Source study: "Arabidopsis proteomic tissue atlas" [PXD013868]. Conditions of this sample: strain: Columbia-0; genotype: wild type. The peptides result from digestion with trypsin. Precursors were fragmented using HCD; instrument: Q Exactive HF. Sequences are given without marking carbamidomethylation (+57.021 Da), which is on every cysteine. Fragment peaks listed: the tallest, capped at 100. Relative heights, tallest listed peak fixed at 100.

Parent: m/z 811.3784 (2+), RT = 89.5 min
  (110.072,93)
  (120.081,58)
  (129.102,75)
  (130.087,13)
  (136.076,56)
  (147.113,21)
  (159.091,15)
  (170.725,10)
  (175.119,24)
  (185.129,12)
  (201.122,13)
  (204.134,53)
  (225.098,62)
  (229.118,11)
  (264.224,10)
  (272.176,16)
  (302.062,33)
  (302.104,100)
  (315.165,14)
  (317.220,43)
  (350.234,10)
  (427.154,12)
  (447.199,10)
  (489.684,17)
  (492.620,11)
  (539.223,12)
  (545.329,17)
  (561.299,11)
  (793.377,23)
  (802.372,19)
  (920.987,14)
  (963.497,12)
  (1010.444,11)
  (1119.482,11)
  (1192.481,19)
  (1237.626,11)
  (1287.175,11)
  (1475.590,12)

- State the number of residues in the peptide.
  Number of residues: 15.

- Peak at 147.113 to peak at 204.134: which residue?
  The observed gap, 57.021, agrees with the residue mass of glycine (G), 57.021.

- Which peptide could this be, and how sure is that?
  HSSDAYDMAVDILGK
Confidence: confident, 99%

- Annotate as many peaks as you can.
  110.072 (imm(H)) | 129.102 (y1-H2O) | 130.087 (y1-NH3) | 136.076 (imm(Y)) | 147.113 (y1) | 201.122 (internal DI-CO) | 204.134 (y2) | 225.098 (b2) | 229.118 (internal DI) | 317.220 (y3) | 427.154 (b4) | 489.684 (b9²⁺) | 539.223 (b10²⁺) | 545.329 (y5) | 802.372 (parent-H2O²⁺)

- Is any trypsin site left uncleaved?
  No.

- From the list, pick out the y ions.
  y1, y2, y3 and y5.